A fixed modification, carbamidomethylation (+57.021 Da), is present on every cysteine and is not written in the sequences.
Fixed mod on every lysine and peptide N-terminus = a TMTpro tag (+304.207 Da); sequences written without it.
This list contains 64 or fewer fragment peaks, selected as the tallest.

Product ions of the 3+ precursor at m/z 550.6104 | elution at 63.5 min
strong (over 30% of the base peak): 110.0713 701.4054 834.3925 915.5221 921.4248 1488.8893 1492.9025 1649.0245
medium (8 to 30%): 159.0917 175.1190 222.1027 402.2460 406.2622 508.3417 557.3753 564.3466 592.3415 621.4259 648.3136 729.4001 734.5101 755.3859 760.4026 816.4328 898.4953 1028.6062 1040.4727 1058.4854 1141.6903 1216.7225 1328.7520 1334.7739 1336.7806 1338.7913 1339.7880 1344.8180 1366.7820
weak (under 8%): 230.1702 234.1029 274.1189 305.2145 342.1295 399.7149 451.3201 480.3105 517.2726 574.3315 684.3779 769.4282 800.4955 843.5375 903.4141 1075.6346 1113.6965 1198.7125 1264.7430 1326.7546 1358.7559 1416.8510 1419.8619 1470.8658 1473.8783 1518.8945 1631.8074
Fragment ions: {"110.07": "imm(H)", "159.09": "imm(W)", "175.12": "y1", "305.21": "cleaved tag", "399.71": "b4-H2O^2", "402.25": "y3", "406.26": "b1", "517.27": "y4", "564.35": "a2", "574.33": "b2-H2O", "592.34": "b2", "648.31": "y5", "701.41": "a3", "729.40": "b3", "816.43": "b4", "834.39": "y6", "903.41": "y7-H2O", "921.42": "y7", "1040.47": "y8-H2O", "1058.49": "y8"}
Hits:
* TWHSWMDNIR, 99%
Mass error: -0.7 ppm
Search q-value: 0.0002
Observed mass: 1648.809 Da
Apparently also in the isolation window: RIPEDILGK [z=3] - y1 451.32, y2 508.34, y3 621.43, y4 734.51, b4 800.50, b5 915.52, b6 1028.61, y7 1075.63, b7 1141.69, b8 1198.71

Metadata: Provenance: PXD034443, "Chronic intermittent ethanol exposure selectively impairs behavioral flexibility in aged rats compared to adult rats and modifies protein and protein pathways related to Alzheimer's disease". The sample was taken from Rattus norvegicus. Conditions of this sample: material: hippocampus; time: young adult (8 weeks old at start); tmt mix: ethanol gavage and water gavage rats; fraction: 11. Peptides were produced with trypsin as the protease. Acquisition was done on Q Exactive HF.